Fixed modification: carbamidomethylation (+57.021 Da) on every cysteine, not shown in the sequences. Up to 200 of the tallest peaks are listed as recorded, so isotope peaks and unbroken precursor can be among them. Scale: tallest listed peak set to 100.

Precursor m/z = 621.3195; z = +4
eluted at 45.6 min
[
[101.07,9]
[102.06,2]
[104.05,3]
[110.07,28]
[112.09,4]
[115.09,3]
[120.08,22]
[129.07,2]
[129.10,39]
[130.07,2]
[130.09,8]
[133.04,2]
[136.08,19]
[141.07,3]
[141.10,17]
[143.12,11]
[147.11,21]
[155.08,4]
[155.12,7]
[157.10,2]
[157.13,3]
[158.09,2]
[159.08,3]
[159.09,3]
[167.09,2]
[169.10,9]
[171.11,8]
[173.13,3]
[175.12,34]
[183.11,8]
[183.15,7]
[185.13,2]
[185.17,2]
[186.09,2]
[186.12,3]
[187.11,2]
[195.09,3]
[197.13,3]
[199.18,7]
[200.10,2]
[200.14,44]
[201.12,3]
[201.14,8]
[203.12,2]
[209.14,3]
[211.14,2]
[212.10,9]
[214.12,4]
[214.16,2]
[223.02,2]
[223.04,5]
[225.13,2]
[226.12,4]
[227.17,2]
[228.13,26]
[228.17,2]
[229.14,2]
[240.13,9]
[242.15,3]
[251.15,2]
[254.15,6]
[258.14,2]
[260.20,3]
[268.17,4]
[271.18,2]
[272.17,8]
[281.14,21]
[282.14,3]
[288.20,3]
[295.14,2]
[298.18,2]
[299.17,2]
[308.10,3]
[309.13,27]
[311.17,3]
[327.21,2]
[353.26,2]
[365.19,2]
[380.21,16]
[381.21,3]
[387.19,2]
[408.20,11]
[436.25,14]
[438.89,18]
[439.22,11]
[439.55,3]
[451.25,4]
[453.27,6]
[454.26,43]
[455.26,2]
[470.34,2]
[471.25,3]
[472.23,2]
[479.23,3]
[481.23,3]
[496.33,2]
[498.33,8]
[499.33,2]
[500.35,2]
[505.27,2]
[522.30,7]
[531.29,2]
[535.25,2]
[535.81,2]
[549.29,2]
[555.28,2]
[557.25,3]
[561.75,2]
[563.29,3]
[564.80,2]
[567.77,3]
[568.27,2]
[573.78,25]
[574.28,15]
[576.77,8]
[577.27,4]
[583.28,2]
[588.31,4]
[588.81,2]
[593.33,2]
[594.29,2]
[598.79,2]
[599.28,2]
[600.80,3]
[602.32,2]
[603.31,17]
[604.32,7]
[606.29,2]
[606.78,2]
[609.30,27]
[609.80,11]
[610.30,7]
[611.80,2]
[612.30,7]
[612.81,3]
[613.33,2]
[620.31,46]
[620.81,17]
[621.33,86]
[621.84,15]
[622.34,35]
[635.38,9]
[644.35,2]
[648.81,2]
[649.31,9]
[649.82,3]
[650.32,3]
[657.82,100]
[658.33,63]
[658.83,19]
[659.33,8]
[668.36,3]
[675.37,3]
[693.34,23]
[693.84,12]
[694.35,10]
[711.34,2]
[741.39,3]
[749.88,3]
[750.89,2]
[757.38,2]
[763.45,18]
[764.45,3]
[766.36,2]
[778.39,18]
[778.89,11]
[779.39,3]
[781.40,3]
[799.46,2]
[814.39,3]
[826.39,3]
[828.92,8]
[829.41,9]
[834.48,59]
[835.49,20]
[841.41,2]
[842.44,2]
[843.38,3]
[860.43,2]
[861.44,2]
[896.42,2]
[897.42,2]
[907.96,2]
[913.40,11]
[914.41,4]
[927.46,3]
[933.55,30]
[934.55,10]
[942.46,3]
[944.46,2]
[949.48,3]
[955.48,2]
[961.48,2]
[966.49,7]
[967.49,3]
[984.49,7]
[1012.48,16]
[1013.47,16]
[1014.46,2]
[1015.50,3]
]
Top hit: LGPLSAEGTTGLAPAGQTSEESRPR
ID confidence: 99%
Other possibilities: none close
PTMs: none
Formula: C103H172N32O39
Theoretical neutral mass: 2481.2459 Da
Share of listed intensity explained: 33%
Fragment assignments: 101.07 -> immonium Q, 102.06 -> immonium E, 112.09 -> immonium R-NH3, 143.12 -> a2, 158.09 -> y1-NH3, 171.11 -> b2, 175.12 -> y1, 226.12 -> int(PAG), 240.13 -> int(APA), 242.15 -> int(GLA), 268.17 -> b3, 272.17 -> y2, 298.18 -> int(PLS), 438.89 -> y12^3+, 439.22 -> y12^3+ iso1, 439.55 -> y12^3+ iso2, 472.23 -> y8-H2O^2+, 481.23 -> y8^2+, 555.28 -> int(PLSAEG), 573.78 -> y10^2+, 574.28 -> y10^2+ iso1, 609.30 -> y11^2+, 609.80 -> y11^2+ iso1, 610.30 -> y11^2+ iso2, 644.35 -> y5, 648.81 -> y12-H2O^2+, 649.31 -> y12-NH3^2+, 649.82 -> y12-NH3^2+ iso1, 650.32 -> y12-NH3^2+ iso2, 657.82 -> y12^2+, 658.33 -> y12^2+ iso1, 658.83 -> y12^2+ iso2, 659.33 -> y12^2+ iso3, 668.36 -> b7, 693.34 -> y13^2+, 693.84 -> y13^2+ iso1, 694.35 -> y13^2+ iso2, 749.88 -> y14^2+, 778.39 -> y15^2+, 778.89 -> y15^2+ iso1, 828.92 -> y16^2+, 829.41 -> y16^2+ iso1, 907.96 -> y18^2+, 961.48 -> y8, 966.49 -> b11-H2O, 967.49 -> b11-H2O iso1, 984.49 -> b11

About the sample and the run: Species sampled: Homo sapiens. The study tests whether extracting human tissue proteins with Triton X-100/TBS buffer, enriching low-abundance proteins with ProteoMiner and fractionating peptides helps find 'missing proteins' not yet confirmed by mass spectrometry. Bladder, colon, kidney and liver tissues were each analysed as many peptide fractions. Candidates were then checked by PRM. Sample conditions: material: liver tissue; method: LC-MS/MS, Q Exactive HF. Cleaved with trypsin. The fragmentation method was HCD.